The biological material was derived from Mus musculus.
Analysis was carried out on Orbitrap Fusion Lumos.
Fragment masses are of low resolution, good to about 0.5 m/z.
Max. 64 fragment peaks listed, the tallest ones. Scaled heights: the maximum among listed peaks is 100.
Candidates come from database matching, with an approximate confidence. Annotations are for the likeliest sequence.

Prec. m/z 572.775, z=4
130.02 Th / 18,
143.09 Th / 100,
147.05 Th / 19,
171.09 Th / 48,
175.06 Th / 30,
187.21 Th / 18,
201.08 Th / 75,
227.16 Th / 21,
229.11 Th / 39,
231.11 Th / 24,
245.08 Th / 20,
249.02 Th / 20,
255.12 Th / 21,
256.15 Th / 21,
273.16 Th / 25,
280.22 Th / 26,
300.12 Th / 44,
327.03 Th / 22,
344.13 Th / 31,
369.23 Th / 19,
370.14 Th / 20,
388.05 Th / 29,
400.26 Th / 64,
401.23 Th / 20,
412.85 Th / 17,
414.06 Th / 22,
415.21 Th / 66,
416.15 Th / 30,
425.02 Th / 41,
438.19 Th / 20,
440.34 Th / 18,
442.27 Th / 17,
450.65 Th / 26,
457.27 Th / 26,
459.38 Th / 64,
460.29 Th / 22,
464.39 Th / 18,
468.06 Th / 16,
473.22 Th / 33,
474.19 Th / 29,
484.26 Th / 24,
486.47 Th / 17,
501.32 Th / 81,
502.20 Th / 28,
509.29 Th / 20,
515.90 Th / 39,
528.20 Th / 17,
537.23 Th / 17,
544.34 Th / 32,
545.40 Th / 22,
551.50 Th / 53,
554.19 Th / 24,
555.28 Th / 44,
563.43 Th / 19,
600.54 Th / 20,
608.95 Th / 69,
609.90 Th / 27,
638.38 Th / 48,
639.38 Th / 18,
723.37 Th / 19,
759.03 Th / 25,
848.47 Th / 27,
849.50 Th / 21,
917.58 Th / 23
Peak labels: 175.06 y1+ +R, 400.26 y3+ +PQ, 501.32 y4+ +T, 638.38 y5+ +H, 848.47 y7+ +PI, 600.54 y10++ +ALS(ph), 171.09 b2+ +GI, 300.12 b3+ +E, 544.34 b5+ +FP, 484.26 y4-NH3+, 917.58 y8-H3PO4+, 459.38 y8-H3PO4++, 515.90 y9-H3PO4++, 551.50 y10-H3PO4++, 143.09 a2+, 401.23 y3+ isotope, 502.20 y4+ isotope, 639.38 y5+ isotope
What it could be:
1) GIEFPMADLDALS(ph)PIHTPQR (prob. 99%)
PTMs: phosphorylation on S13
Matched intensity: 39%
Cleavages seen: 9 of 19
Protein's organism: Mus musculus
Order not fixed by the main ion series: G1-I2, F4-P5, M6-D10, A11-S13, P14-I15, P18-Q19